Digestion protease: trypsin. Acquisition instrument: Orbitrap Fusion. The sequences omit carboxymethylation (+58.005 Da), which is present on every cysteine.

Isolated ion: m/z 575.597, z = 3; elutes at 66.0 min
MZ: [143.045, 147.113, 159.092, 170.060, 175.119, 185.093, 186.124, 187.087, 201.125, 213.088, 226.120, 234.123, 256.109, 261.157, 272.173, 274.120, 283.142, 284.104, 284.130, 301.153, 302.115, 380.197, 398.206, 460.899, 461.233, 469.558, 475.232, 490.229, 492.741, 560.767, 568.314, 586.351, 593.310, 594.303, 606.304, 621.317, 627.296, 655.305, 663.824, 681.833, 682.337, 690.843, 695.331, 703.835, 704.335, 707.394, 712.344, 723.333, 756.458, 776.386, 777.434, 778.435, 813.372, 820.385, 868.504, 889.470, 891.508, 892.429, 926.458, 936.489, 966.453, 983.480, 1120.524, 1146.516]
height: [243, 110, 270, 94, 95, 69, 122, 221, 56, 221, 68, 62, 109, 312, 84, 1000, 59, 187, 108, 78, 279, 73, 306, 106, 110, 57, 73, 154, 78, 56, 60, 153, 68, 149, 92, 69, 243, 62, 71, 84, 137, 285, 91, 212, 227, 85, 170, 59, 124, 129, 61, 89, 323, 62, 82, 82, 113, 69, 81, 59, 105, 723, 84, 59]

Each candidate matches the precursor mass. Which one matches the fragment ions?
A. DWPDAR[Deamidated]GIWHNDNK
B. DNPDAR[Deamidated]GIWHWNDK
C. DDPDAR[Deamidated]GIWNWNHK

A
Number of matched b and y ions: 11 for A, 1 for B and 2 for C.

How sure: probable
Assignments: 147.11 [y_1], 159.09 [immonium W], 185.09 [internal PD-CO], 213.09 [internal PD], 261.16 [y_2], 274.12 [a_2], 284.10 [b_2-H2O], 302.12 [b_2], 475.23 [y_12+++], 490.23 [y_4], 606.30 [y_10++], 627.30 [y_5], 655.31 [y_11-NH3++], 663.82 [y_11++], 703.84 [y_12-NH3++], 704.34 [y_12-NH3++ M+1], 712.34 [y_12++], 813.37 [y_6], 926.46 [y_7], 966.45 [y_8-NH3], 983.48 [y_8]